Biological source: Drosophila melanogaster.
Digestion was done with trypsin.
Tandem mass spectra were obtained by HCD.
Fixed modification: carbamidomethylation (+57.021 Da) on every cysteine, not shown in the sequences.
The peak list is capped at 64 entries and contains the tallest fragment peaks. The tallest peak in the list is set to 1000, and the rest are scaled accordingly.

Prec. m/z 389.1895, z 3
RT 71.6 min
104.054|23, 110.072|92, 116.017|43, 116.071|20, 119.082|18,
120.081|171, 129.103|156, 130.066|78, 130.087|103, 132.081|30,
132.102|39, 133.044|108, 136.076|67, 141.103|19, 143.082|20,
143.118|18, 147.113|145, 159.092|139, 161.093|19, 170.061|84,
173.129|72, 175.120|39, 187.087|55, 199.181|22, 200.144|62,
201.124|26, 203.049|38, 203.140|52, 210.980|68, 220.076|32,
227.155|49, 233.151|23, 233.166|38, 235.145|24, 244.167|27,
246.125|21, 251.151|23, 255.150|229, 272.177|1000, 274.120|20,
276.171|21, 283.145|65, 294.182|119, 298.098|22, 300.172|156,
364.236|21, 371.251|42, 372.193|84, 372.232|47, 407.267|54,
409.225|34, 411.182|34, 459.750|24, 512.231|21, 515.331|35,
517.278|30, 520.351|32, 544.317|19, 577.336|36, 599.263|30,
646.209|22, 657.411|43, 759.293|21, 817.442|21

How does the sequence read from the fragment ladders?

The precursor at m/z 389.1895, charge 3+, has a neutral mass of 1164.547 Da.

y series, read from the C-terminus, starting from water plus a proton (19.018):
y1 147.113: +128.095 = K
y2 294.182: +147.069 = F
y3 407.267: +113.085 = L/I
y4 520.351: +113.084 = L/I
y5 657.411: +137.060 = H
y6 817.442: +160.031 = C(+57.02)
Remainder from the last y ion to MH+: 348.11 = an open gap

For the b series, read from the N-terminus and start from a proton (1.007):
b(n) 646.209: +645.202 = an open gap
b(n) 759.293: +113.084 = L/I
Difference between MH+ less water and the last b ion: 388.25 = an open gap

These singly charged ions give only part of the sequence: {348.11}CHLLFK. Each L may be isoleucine.

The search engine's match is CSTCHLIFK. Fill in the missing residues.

348.11 = C[Carbamidomethyl]ST (calculated 348.110)
The whole peptide comes to 1164.542 Da, against 1164.547 measured.

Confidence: high
Marked peaks: 147.113 [y1]; 294.182 [y2]; 407.267 [y3]; 520.351 [y4]; 657.411 [y5]; 817.442 [y6]; 409.225 [y6^2+]; 459.750 [y7^2+]; 646.209 [b5]; 759.293 [b6]; 129.103 [y1-H2O]; 130.087 [y1-NH3]; 276.171 [y2-H2O]; 133.044 [a1]; 220.076 [a2]; 364.236 [internal HLI]; 411.182 [internal CHL]; 512.231 [internal TCHL]; 110.072 [immonium H]; 120.081 [immonium F]